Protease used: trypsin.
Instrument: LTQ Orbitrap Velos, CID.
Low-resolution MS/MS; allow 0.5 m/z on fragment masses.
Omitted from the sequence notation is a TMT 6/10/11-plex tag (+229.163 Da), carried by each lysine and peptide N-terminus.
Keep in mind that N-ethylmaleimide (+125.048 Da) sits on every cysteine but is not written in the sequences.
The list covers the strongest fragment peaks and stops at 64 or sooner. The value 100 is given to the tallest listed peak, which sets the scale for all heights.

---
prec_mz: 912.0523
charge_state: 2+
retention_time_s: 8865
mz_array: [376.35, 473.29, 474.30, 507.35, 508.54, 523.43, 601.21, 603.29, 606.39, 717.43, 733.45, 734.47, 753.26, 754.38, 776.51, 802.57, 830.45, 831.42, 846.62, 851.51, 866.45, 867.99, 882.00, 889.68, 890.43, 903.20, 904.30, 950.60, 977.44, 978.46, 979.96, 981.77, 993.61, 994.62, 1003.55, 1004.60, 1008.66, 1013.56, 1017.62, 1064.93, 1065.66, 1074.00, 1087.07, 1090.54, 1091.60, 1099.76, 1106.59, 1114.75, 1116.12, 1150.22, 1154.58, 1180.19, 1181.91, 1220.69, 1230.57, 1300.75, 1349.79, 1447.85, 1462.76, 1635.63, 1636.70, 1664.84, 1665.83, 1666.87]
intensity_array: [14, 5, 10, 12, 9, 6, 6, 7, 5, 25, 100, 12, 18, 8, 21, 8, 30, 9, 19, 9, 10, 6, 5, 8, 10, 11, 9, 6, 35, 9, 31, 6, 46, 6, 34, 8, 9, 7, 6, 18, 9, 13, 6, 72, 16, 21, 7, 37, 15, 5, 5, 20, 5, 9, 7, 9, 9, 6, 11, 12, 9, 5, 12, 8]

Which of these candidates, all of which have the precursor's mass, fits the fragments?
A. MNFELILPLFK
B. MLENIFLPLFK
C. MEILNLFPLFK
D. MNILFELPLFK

Answer: B

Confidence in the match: secure
Identified fragments:
376.35,y1
523.43,y2
733.45,y4
846.62,y5
993.61,y6
1106.59,y7
1220.69,y8
1349.79,y9
1462.76,y10
474.30,b2
603.29,b3
717.43,b4
830.45,b5
977.44,b6
1090.54,b7
1300.75,b9
1447.85,b10
802.57,a5
903.20,precursor-H2O++
734.47,y4 iso1
831.42,b5 iso1
978.46,b6 iso1
994.62,y6 iso1
1091.60,b7 iso1